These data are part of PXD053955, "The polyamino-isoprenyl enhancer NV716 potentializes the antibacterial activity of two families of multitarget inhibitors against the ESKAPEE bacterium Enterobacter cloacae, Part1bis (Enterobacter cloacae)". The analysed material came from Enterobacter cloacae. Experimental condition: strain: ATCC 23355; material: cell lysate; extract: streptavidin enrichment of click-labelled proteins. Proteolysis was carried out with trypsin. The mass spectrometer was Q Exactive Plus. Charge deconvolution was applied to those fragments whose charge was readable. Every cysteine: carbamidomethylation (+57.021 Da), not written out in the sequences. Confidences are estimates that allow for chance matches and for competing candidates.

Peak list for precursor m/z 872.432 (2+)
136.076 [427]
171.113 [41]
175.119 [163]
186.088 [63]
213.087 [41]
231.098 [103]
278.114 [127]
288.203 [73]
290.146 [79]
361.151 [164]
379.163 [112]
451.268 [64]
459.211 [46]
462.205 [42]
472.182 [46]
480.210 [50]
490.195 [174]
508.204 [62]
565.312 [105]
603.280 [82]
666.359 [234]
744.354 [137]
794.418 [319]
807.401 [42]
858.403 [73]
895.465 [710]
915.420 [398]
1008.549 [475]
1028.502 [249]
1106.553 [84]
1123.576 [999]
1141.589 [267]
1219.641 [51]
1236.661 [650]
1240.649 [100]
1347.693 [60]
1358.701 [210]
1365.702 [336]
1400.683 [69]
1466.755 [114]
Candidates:
1) GGYTELDLTQTNYLR - 99%
Modified residues: none
Monoisotopic mass: 1742.8475 Da
Bonds covered: 12 of 14
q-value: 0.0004
Peaks accounted for: {"1123.58": "y9", "895.47": "y7", "1236.66": "y10", "1008.55": "y8", "136.08": "immonium Y", "1365.70": "y11", "794.42": "y6", "666.36": "y5", "490.20": "b5-H2O", "361.15": "b4-H2O", "175.12": "y1", "278.11": "b3", "1466.76": "y12", "379.16": "b4", "565.31": "y4", "231.10": "TE internal", "1106.55": "y9-NH3", "603.28": "b6-H2O", "288.20": "y2", "451.27": "y3", "508.20": "b5", "1347.69": "y11-H2O", "1219.64": "y10-NH3", "480.21": "a5", "459.21": "TELD internal", "213.09": "TE-H2O internal"}